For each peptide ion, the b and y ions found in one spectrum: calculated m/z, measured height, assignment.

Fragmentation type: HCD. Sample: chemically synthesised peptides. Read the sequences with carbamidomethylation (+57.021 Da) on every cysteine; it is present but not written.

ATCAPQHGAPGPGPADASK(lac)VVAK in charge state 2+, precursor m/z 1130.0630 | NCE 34
147.113 17 y1
218.150 24 y2
317.218 30 y3
416.287 19 y4
774.472 27 y7
823.352 16 b8
1211.663 21 y12
1365.737 100 y14
1493.796 18 y16

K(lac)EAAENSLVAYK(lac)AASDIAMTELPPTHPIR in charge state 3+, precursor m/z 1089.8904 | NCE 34
175.119 8 y1
288.203 4 y2
330.166 23 b2
360.711 3 y6++
385.256 19 y3
401.203 32 b3
409.238 16 y7++
458.225 3 b8++
472.240 8 b4
507.759 4 b9++
522.315 5 y4
601.283 4 b5
623.362 2 y5
715.326 3 b6
720.415 10 y6
724.867 2 b12++
760.386 2 b13++
802.358 3 b7
817.468 100 y7
839.420 2 b15++
839.435 2 y15++
915.442 5 b8
930.552 20 y8
1014.510 7 b9
1059.595 11 y9
1085.547 6 b10
1160.642 21 y10
1248.611 5 b11
1291.683 20 y11
1334.194 2 y24++
1362.720 26 y12
1475.804 9 y13
1590.801 5 b14
1590.831 5 y14
1677.833 9 b15
1677.863 9 y15
1748.900 9 y16
1819.937 7 y17

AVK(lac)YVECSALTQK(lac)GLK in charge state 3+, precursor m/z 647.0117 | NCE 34
147.113 32 y1
159.113 5 y3++
171.113 10 b2
260.197 9 y2
317.184 4 b5++
317.218 18 y3
371.229 52 b3
381.705 12 b6++
430.266 4 y7++
517.334 27 y4
534.292 36 b4
633.361 33 b5
645.393 31 y5
653.837 3 y11++
711.850 5 b12++
746.441 100 y6
762.403 13 b6
859.525 59 y7
930.562 24 y8
1017.594 20 y9

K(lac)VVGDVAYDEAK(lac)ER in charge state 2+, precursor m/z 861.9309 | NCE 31
175.119 23 y1
300.192 100 b2
304.162 8 y2
399.260 41 b3
456.282 4 b4
491.727 1 y7++
504.278 7 y3
510.256 2 b9++
571.309 19 b5
575.315 17 y4
670.377 6 b6
704.357 32 y5
712.339 3 y12++
741.414 3 b7
761.873 1 y13++
819.384 21 y6
982.448 47 y7
1053.485 80 y8
1148.547 1 b10
1152.553 38 y9
1219.584 1 b11
1267.580 16 y10
1324.602 78 y11
1419.700 1 b12
1423.670 95 y12
1522.738 5 y13

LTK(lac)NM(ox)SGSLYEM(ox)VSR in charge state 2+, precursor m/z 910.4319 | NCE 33
175.119 30 y1
215.139 11 b2
262.151 49 y2
361.219 25 y3
415.255 14 b3
508.255 34 y4
529.298 19 b4
637.297 43 y5
676.333 5 b5
800.361 71 y6
803.366 7 y13++
913.445 25 y7
1000.477 29 y8
1057.498 85 y9
1144.530 100 y10
1291.566 26 y11
1405.609 50 y12
1605.725 8 y13

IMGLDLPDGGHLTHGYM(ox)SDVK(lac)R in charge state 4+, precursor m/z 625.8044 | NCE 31
175.119 15 y1
245.132 28 b2
302.153 23 b3
415.237 3 b4
474.303 15 y3
493.734 1 y7++
511.249 1 y12+++
522.245 2 y8++
530.264 10 b5
549.263 10 y14+++
587.606 1 y15+++
589.330 5 y4
590.774 6 y9++
619.956 57 y16+++
641.298 5 y10++
643.348 1 b6
657.651 29 y17+++
676.305 1 b19+++
676.362 7 y5
695.993 5 y18+++
697.840 2 y11++
733.688 5 y19+++
752.695 8 y20+++
766.370 3 y12++
794.880 1 y13++
823.391 39 y14++
823.398 39 y6
880.905 3 y15++
912.450 3 b9
929.431 100 y16++
956.440 1 b18++
985.973 10 y17++
986.461 7 y7
1043.483 27 y8
1043.487 27 y18++
1180.542 5 y9
1219.614 1 b12
1281.589 5 y10
1645.775 1 y14